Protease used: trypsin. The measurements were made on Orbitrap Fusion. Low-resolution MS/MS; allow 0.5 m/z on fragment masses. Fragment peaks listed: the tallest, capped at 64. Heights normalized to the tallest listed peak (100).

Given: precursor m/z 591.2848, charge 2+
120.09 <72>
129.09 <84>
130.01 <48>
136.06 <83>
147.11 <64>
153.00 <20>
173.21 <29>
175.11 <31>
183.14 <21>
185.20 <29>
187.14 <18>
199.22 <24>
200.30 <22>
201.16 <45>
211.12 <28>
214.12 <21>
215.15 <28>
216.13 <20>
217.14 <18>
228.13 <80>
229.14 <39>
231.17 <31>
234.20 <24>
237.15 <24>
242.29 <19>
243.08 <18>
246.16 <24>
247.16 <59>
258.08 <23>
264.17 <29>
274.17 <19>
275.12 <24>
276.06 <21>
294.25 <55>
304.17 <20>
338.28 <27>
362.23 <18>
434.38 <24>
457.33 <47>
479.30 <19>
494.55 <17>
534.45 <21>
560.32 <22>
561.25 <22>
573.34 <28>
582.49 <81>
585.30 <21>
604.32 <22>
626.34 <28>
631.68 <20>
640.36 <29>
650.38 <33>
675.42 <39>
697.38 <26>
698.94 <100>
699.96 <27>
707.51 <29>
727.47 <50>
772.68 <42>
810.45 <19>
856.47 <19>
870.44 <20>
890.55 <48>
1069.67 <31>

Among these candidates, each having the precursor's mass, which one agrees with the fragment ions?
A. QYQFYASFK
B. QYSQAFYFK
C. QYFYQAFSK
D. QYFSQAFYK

The peptide is QYSQAFYFK (B). Number of matched b and y ions: 3 for A, 7 for B, 3 for C and 4 for D.

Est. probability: 99%
Explained peaks: 120.09: imm. F, 129.09: y1-H2O, 136.06: imm. Y, 147.11: y1, 264.17: a2, 274.17: b2-H2O, 275.12: b2-NH3, 294.25: y2, 338.28: y5^2, 362.23: b3-NH3, 457.33: y3, 479.30: a4, 560.32: b5-H2O, 582.49: p-H2O^2, 604.32: y4, 675.42: y5, 697.38: a6, 870.44: b7-H2O, 890.55: y7